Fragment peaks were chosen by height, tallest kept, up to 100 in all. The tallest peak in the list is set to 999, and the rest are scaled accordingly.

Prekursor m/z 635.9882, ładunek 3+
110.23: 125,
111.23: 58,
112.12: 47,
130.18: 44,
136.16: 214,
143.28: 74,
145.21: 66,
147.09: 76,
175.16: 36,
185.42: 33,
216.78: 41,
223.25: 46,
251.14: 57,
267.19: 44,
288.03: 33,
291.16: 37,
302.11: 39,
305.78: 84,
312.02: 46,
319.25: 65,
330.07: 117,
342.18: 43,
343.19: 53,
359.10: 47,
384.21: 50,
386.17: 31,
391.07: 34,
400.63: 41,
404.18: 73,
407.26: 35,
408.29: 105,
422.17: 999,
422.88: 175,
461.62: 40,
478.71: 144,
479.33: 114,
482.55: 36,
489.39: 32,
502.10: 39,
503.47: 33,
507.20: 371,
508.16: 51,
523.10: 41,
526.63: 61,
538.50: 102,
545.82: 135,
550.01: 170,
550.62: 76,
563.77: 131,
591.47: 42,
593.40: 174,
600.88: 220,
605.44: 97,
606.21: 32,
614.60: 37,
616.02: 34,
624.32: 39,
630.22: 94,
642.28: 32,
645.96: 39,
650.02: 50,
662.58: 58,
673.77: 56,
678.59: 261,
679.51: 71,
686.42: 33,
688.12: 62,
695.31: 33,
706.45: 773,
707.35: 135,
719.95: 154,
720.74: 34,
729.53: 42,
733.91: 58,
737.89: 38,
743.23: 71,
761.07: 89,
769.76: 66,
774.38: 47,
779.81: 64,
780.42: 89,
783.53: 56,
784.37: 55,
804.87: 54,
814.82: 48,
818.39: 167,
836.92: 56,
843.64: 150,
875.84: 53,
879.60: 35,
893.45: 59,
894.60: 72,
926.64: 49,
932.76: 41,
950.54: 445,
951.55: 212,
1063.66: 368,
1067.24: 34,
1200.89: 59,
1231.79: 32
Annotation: 291.16: y3, 422.17: y4, 479.33: y5, 780.42: y8, 893.45: y9, 950.54: y10, 1063.66: y11, 600.88: y12++, 593.40: b5, 706.45: b6, 843.64: b7, 478.71: b8++, 507.20: b9++, 563.77: b10++, 130.18: y1-NH3, 342.18: b3-NH3, 605.44: b11-H2O++, 630.22: p-H2O+++, 110.23: immonium H, 136.16: immonium Y, 707.35: b6 isotope, 951.55: y10 isotope
Likeliest peptide: RSDYAIHLGLTEAGMGSK (99%)
Mods: none | Formula: C81H132N24O27S | Error: +0.7 ppm | Matched intensity: 51% | Residues whose order the peaks leave open: R1-A5, T11-A13, G16-K18

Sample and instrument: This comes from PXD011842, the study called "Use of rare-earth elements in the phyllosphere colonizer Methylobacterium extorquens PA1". The material is from Methylorubrum extorquens PA1. The sample: strain: PA1; material: bacterial cells. Peptides were produced with trypsin as the protease. The peptide ions were fragmented by HCD; the mass spectrometer was Orbitrap Fusion. Low-resolution MS/MS; allow 0.5 m/z on fragment masses.